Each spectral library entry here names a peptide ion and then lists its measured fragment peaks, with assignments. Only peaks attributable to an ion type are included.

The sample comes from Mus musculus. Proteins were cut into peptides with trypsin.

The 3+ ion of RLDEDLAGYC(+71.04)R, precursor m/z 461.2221
mz=136.076 int=278 immonium Y,
mz=175.119 int=230 y1,
mz=332.137 int=92 y2-NH3,
mz=349.165 int=142 y2,
mz=385.218 int=88 b3,
mz=512.227 int=129 y3,
mz=514.263 int=81 b4,
mz=569.249 int=689 y4,
mz=629.287 int=1000 b5,
mz=640.285 int=340 y5,
mz=742.372 int=303 b6
Est. probability: 90%